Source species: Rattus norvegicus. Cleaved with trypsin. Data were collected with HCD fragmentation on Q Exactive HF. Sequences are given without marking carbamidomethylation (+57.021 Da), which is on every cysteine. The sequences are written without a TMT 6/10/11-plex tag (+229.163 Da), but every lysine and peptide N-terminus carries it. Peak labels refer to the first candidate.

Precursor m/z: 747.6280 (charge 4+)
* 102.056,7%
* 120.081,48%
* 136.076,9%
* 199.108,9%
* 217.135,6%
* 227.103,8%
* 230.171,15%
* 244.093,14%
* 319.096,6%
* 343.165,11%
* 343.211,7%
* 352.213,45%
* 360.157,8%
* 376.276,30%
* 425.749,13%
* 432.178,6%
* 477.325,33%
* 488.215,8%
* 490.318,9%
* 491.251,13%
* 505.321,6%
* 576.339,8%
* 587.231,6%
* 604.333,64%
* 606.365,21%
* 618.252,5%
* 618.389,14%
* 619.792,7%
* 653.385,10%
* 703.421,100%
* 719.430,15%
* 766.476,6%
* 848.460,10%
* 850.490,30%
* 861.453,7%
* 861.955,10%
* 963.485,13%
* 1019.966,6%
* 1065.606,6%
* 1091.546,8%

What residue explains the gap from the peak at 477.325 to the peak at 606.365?
gap=129.040; residue=glutamate (E); residue mass=129.043

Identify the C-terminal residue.
It is lysine (K).

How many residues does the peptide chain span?
21 residues.

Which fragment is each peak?
y4 at 703.421 | b3 at 604.333 | F immonium at 120.081 | y4++ at 352.213 | y2 at 477.325 | y1 at 376.276 | y5 at 850.490 | y3 at 606.365 | whole tag at 230.171 | DQ internal at 244.093 | y5++ at 425.749 | b6 at 963.485 | b2 at 491.251 | DLN internal at 343.165 | b5 at 848.460 | PE-CO internal at 199.108 | a3 at 576.339 | b7 at 1091.546 | PFD internal at 360.157 | PE internal at 227.103 | PFDQ internal at 488.215 | E immonium at 102.056 | y4-H2O++ at 343.211

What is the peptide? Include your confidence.
#1 NM[+15.9949]IPFDQM[+15.9949]TIDDLNEVFPETK: very strong, 99%